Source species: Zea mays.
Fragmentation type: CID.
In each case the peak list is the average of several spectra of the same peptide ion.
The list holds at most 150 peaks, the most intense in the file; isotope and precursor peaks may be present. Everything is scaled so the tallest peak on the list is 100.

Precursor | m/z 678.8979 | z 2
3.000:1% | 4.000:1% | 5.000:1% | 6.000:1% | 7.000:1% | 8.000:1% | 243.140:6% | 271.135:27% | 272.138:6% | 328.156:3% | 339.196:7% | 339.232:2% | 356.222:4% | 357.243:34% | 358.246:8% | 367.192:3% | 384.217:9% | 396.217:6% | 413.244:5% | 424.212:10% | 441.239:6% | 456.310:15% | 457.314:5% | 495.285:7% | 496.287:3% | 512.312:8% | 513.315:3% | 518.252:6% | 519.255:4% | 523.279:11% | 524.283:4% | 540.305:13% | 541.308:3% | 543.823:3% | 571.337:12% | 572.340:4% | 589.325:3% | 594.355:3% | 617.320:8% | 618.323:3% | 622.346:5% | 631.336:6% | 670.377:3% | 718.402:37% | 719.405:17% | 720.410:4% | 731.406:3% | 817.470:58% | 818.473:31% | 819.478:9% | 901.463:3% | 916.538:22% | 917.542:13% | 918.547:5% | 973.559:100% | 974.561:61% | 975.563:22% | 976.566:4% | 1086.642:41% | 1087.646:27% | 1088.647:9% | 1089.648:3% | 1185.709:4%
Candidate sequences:
  GNVLGVVFDVPIK 0.99
Modified residues: none
Intensity explained: 91%
Order taken from the database: G1-N2, P11-K13
Peak annotations: 243.14 (a3) | 271.14 (b3) | 272.14 (b3+i) | 339.23 (y3-H2O) | 356.22 (a4) | 357.24 (y3) | 358.25 (y3+i) | 367.19 (b4-NH3) | 384.22 (b4) | 413.24 (a5) | 424.21 (b5-NH3) | 441.24 (b5) | 456.31 (y4) | 457.31 (y4+i) | 512.31 (a6) | 513.32 (a6+i) | 523.28 (b6-NH3) | 524.28 (b6-NH3+i) | 540.31 (b6) | 541.31 (b6+i) | 543.82 (y10²⁺) | 571.34 (y5) | 572.34 (y5+i) | 622.35 (b7-NH3) | 670.38 (precursor-NH3²⁺) | 718.40 (y6) | 719.41 (y6+i) | 720.41 (y6+2i) | 817.47 (y7) | 818.47 (y7+i) | 819.48 (y7+2i) | 901.46 (b9) | 916.54 (y8) | 917.54 (y8+i) | 918.55 (y8+2i) | 973.56 (y9) | 974.56 (y9+i) | 975.56 (y9+2i) | 976.57 (y9+3i) | 1086.64 (y10) | 1087.65 (y10+i) | 1088.65 (y10+2i) | 1089.65 (y10+3i) | 1185.71 (y11)